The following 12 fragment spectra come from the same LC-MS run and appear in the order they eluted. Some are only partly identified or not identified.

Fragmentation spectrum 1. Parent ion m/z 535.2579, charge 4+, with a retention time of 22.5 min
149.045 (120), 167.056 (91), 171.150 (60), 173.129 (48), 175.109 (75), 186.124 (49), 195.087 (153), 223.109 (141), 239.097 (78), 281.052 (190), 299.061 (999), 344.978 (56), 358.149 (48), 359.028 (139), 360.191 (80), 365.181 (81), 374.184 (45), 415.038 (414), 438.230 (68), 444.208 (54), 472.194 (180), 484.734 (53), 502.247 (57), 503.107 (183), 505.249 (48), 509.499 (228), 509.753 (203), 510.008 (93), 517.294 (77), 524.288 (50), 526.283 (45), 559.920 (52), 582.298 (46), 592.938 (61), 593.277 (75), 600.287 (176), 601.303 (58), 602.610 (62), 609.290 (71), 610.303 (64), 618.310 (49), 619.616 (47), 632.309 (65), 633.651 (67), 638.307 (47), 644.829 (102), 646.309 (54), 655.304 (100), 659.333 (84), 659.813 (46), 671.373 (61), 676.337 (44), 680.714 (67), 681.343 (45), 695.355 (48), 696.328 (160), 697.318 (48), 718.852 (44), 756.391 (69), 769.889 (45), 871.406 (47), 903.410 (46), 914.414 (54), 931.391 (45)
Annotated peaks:
- 175.11: y2
- 696.33: y13^2+
- 195.09: b2
- 358.15: b3
- 472.19: b5
- 600.29: b6
- 374.18: b7^2+
- 559.92: b15^3+
- 903.41: b16^2+
- 602.61: b16^3+
- 655.30: b18^3+
- 609.29: y11-H2O^2+
- 365.18: b7-H2O^2+
Rank 1: HGYGGKFGVEQDRMDKSAVG
Match confidence: highly likely, 90%
Close rivals: none

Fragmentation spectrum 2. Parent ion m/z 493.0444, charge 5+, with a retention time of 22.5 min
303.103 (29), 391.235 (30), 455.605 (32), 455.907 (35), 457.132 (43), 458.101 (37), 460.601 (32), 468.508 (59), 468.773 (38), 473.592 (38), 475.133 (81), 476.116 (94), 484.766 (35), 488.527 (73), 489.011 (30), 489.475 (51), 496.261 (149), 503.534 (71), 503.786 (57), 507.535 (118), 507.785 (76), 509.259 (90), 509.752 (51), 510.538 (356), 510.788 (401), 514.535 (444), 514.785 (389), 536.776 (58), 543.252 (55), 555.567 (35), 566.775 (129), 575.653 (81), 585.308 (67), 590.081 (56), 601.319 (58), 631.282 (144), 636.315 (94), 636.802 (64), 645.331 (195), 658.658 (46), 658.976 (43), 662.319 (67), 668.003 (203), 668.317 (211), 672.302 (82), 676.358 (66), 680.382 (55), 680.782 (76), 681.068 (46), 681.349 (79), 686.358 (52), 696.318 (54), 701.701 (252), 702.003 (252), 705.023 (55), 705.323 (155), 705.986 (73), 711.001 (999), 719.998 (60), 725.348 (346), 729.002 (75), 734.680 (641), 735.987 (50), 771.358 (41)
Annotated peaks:
- 645.33: b6
- 509.26: b9^2+
- 566.78: b10^2+
- 631.28: b11^2+
- 668.00: b17^3+
- 711.00: b18^3+
- 734.68: b19^3+
- 771.36: y13-H2O^2+
- 672.30: b12-NH3^2+
- 543.25: QREE internal
Rank 1: KSREGSRTDDEVVQREEEAIQ
Match confidence: more likely than not, 80%
Close rivals: none

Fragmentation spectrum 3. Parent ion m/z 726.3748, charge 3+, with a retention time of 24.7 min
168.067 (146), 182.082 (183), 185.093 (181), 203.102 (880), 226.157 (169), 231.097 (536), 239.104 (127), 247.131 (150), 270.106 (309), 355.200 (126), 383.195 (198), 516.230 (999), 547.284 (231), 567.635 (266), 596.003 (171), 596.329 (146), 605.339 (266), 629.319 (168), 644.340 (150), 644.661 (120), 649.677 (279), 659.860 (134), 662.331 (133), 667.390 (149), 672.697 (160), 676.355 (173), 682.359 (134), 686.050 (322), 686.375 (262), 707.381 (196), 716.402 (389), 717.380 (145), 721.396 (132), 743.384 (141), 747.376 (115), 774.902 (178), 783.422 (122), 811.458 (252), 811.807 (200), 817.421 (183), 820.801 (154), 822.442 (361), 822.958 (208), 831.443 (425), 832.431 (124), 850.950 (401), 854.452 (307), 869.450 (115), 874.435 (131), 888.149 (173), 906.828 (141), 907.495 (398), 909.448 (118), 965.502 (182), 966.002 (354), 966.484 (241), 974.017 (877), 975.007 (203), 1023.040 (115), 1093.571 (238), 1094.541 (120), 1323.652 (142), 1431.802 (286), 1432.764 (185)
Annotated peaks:
- 247.13: y2
- 516.23: y5
- 629.32: y6
- 854.45: y8
- 783.42: y14^2+
- 974.02: y17^2+
- 649.68: y17^3+
- 231.10: b2
- 1323.65: b11
- 662.33: b11^2+
- 774.90: b13^2+
- 831.44: b14^2+
- 966.00: b17^2+
- 965.50: y9-H2O
- 966.48: y9-NH3
- 1094.54: y10-H2O
- 822.44: b14-H2O^2+
- 203.10: a2
- 226.16: PK internal
- 270.11: PGD internal
- 355.20: EPK internal
- 383.20: IPGD internal
Rank 1: TEPQRPVKEEEPKIPGDLD
Match confidence: highly likely, 90%
Close rivals: none

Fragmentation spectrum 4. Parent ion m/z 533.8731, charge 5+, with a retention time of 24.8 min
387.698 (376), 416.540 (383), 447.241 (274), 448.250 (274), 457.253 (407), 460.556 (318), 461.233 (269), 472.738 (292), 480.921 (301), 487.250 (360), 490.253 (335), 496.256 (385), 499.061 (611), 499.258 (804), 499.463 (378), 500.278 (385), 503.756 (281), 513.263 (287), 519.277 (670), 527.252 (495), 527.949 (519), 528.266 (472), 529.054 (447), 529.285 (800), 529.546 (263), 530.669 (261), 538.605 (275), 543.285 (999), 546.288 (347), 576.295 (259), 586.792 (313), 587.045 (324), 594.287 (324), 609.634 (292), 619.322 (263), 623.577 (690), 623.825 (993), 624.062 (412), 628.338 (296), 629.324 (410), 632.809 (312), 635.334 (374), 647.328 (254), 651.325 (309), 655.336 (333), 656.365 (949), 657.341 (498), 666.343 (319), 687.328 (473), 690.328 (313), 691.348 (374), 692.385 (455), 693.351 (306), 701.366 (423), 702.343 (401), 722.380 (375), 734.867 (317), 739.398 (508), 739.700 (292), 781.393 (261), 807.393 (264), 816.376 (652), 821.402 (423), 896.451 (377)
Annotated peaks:
- 692.39: y7
- 896.45: y9
- 701.37: y13^2+
- 527.25: b5
- 655.34: b6
- 461.23: b8^2+
- 632.81: b11^2+
- 690.33: b12^2+
- 460.56: b12^3+
- 821.40: b14^2+
- 609.63: b16^3+
- 807.39: b22^3+
- 635.33: y12-NH3^2+
- 387.70: b7-H2O^2+
Rank 1: [Gln->pyro-Glu]-QGKTEKHESQKDYVKGFGGKFGVQ
Match confidence: highly likely, 90%
Close rivals: none

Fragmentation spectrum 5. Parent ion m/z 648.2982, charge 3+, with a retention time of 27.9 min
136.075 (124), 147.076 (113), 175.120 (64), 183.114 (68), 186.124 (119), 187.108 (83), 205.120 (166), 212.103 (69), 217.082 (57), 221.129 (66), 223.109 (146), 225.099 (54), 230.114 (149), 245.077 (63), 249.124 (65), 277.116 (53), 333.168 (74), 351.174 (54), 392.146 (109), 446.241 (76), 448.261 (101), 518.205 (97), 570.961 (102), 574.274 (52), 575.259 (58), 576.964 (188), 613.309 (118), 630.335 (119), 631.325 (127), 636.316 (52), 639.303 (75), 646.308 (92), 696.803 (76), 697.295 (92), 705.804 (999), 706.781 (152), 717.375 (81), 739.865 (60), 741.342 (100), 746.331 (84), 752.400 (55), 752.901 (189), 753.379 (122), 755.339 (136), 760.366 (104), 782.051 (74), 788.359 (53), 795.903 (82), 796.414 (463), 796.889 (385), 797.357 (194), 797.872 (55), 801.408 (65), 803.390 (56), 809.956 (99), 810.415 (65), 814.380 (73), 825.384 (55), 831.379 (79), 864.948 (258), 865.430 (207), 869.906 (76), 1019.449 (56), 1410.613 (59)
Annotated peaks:
- 205.12: y2
- 518.21: b4
- 646.31: b5
- 831.38: b7
- 1019.45: b9
- 1410.61: b12
- 705.80: b12^2+
- 755.34: b13^2+
- 187.11: y2-H2O
- 575.26: b10-NH3^2+
- 696.80: b12-H2O^2+
- 697.30: b12-NH3^2+
- 746.33: b13-H2O^2+
- 797.36: b14-NH3^2+
- 803.39: a7
- 392.15: FED internal
Rank 1: DRMDKNASTFEDVTQVS
Match confidence: highly likely, 90%
Close rivals: none

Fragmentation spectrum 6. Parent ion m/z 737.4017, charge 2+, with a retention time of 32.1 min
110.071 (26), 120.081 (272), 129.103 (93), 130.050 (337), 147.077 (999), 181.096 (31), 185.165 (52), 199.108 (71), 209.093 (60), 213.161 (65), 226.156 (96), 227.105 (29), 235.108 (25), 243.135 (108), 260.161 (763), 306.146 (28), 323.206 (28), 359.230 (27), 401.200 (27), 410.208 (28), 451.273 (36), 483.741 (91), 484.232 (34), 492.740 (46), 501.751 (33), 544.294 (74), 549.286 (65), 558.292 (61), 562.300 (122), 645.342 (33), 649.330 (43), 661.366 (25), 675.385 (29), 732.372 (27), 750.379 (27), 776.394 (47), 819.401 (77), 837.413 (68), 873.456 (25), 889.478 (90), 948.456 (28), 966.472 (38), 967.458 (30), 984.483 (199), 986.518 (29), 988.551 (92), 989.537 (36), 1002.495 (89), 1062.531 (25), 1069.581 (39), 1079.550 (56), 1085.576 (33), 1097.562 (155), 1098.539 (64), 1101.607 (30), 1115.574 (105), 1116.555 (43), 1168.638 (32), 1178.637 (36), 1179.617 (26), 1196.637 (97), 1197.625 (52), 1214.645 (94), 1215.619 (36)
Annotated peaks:
- 147.08: y1
- 260.16: y2
- 359.23: y3
- 227.11: b2
- 1002.50: b9
- 501.75: b9^2+
- 1115.57: b10
- 558.29: b10^2+
- 1214.65: b11
- 130.05: y1-NH3
- 243.14: y2-NH3
- 209.09: b2-H2O
- 306.15: b3-H2O
- 562.30: b5-H2O
- 649.33: b6-H2O
- 750.38: b7-H2O
- 837.41: b8-H2O
- 984.48: b9-H2O
- 492.74: b9-H2O^2+
- 1097.56: b10-H2O
- 549.29: b10-H2O^2+
- 1196.64: b11-H2O
- 1197.63: b11-NH3
- 199.11: a2
- 185.17: LV-CO internal
- 213.16: LV internal
- 226.16: PK internal
- 235.11: SF internal
- 120.08: immonium F
Rank 1: EPPKQSTSFLVLQ
Match confidence: highly likely, 90%
Close rivals: none

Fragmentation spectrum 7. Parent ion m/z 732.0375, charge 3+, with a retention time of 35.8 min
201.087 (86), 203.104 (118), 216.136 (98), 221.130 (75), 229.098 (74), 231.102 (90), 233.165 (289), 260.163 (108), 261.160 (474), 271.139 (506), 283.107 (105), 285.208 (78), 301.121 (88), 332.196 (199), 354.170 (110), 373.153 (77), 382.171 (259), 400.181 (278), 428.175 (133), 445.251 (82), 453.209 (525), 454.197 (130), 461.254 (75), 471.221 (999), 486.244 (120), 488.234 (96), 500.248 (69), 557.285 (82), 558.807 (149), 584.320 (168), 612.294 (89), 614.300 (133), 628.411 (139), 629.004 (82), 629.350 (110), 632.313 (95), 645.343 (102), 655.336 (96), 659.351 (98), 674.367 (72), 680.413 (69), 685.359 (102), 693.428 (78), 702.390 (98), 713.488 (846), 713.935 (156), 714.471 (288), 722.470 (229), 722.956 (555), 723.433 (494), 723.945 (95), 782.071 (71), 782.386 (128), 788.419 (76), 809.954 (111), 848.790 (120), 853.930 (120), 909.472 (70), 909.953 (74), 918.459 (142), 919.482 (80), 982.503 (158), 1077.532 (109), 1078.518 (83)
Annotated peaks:
- 260.16: y2
- 558.81: y9^2+
- 853.93: y14^2+
- 918.46: y15^2+
- 982.50: y16^2+
- 655.34: y16^3+
- 231.10: b2
- 488.23: b4
- 1078.52: b9
- 782.39: b13^2+
- 614.30: y5-NH3
- 909.47: y15-H2O^2+
- 909.95: y15-NH3^2+
- 203.10: a2
Rank 1: TEKETLFNDSRNKIEELQ
Match confidence: highly likely, 90%
Close rivals: none

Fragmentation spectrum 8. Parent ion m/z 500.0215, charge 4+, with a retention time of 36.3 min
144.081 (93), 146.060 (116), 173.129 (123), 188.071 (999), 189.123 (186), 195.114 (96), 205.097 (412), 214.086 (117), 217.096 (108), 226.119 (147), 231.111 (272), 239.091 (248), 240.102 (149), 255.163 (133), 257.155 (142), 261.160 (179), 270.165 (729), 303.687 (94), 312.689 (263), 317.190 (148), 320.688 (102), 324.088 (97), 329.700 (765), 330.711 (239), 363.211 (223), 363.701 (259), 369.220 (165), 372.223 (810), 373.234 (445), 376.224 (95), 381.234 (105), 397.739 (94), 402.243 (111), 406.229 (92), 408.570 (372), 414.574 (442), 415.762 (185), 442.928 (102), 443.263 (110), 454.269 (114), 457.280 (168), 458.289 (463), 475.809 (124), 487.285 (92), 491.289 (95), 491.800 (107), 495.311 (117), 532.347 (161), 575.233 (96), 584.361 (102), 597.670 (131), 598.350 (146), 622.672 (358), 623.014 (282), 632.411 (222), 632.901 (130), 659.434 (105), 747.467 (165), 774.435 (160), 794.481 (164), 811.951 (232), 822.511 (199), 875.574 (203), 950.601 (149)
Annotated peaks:
- 189.12: y2
- 659.43: y6
- 822.51: y7
- 950.60: y8
- 475.81: y8^2+
- 532.35: y9^2+
- 632.41: y11^2+
- 811.95: y14^2+
- 622.67: y16^3+
Rank 1: MDKDDESLIKYKKTLLG
Match confidence: highly likely, 90%
Close rivals: none

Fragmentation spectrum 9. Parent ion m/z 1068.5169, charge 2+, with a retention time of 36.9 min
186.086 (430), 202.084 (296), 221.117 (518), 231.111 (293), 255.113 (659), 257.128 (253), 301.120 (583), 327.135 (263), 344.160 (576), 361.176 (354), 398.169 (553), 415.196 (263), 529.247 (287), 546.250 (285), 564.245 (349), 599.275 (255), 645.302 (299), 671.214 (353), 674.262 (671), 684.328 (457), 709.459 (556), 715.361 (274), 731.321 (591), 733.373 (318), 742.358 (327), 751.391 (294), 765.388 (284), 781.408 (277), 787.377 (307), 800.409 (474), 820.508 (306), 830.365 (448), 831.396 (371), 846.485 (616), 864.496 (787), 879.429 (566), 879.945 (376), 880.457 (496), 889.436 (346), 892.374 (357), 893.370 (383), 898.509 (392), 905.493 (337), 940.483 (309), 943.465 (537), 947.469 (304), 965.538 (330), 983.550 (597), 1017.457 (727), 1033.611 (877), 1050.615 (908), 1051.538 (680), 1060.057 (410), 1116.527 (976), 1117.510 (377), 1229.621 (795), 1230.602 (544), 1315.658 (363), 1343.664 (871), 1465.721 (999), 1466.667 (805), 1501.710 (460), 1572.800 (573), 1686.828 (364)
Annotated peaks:
- 221.12: y2
- 684.33: b8
- 831.40: b9
- 1017.46: b11
- 1116.53: b12
- 1229.62: b13
- 1343.66: b14
- 1501.71: b16
- 1686.83: b18
- 879.43: b19^2+
- 361.18: y4-H2O
- 546.25: y6-H2O
- 1230.60: y13-H2O
- 742.36: b16-H2O^2+
- 1315.66: a14
- 186.09: AGG internal
- 398.17: PAGGD internal
Rank 1: GTKPAGGDFGEVLNSAANASATT
Match confidence: highly likely, 90%
Close rivals: none

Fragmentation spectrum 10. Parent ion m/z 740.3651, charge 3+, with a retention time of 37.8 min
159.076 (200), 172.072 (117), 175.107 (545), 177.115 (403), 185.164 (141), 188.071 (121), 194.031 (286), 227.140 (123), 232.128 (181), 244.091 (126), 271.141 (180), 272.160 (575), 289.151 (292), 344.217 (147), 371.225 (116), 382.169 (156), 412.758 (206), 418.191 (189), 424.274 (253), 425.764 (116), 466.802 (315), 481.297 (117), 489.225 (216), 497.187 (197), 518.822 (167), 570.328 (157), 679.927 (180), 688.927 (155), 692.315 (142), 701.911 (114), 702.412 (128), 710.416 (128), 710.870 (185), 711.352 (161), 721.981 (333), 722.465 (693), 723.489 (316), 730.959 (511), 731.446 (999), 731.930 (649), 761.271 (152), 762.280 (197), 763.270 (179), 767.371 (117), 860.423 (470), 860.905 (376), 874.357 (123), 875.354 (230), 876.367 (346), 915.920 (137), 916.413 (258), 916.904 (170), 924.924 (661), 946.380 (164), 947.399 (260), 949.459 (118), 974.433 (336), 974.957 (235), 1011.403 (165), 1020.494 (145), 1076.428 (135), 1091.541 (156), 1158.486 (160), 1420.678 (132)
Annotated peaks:
- 692.32: y7
- 949.46: y9
- 1020.49: y10
- 1091.54: y11
- 1420.68: y14
- 767.37: y15^2+
- 860.42: y17^2+
- 924.92: y18^2+
- 711.35: y21^3+
- 159.08: b2
- 272.16: b3
- 371.23: b4
- 915.92: y18-H2O^2+
- 916.41: y18-NH3^2+
Rank 1: SALVEGEIAEEAAEKATSRGSN
Match confidence: highly likely, 90%
Close rivals: none

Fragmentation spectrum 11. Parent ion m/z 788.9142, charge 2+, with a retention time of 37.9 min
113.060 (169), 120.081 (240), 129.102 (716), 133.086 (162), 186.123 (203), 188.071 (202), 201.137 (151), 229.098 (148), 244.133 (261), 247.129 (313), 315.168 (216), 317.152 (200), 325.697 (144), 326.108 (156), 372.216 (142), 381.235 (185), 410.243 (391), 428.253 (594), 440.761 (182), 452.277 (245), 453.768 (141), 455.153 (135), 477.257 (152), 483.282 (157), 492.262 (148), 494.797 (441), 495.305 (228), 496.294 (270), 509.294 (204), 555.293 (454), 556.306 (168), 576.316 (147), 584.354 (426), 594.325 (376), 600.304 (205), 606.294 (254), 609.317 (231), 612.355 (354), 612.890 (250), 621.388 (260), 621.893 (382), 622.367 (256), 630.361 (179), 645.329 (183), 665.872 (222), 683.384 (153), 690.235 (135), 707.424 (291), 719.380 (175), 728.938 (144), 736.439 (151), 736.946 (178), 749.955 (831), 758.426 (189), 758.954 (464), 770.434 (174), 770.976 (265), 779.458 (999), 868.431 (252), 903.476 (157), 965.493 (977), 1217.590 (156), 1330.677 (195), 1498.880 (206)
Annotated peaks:
- 247.13: y2
- 868.43: y8
- 965.49: y9
- 315.17: b3
- 428.25: b4
- 609.32: b12^2+
- 1330.68: b13
- 410.24: b4-H2O
- 594.33: b6-H2O
- 600.30: b12-H2O^2+
Rank 1: EGKLPSPPGPQELLD
Match confidence: highly likely, 90%
Close rivals: none

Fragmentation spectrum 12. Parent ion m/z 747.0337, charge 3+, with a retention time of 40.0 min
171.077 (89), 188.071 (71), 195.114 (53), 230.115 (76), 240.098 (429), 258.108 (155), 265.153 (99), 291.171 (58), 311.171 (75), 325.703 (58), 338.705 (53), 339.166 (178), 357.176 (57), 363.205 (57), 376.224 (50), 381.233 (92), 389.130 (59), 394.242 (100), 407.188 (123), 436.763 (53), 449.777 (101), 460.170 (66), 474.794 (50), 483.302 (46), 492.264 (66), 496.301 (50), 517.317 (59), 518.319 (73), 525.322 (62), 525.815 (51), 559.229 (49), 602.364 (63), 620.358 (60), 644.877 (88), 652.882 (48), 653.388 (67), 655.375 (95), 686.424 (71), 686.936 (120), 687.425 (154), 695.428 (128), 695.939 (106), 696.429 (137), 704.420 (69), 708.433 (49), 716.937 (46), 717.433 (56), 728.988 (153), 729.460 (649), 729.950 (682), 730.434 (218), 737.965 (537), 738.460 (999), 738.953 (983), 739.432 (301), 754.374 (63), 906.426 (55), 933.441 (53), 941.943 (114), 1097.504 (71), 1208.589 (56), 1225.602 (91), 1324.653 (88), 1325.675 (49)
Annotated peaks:
- 754.37: y7
- 1097.50: y10
- 1225.60: y11
- 1324.65: y12
- 906.43: y17^2+
- 941.94: y18^2+
- 171.08: b2
- 258.11: b3
- 357.18: b4
- 1208.59: y11-NH3
- 933.44: y18-NH3^2+
- 240.10: b3-H2O
- 339.17: b4-H2O
- 230.12: a3
Rank 1: [Acetyl]-AGSVADSDAVVKLDDGHLNNSL
Match confidence: highly likely, 90%
Close rivals: none

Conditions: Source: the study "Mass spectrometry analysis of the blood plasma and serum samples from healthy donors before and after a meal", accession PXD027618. Biological source: Homo sapiens. Healthy donors gave serum before a meal and 3, 5, 7 and 9 h after a meal to follow how microbiota-derived (non-human) peptides in the bloodstream change over time after food intake. Serum peptidomes were searched against a combined human and human-microbiota protein database. The sample: material: blood serum; clinical group: healthy; extract: endogenous peptides (below 10 kDa ultrafiltrate, C18 desalted). No protease step here; the peptides were measured undigested. Note that the instrument was Q Exactive HF.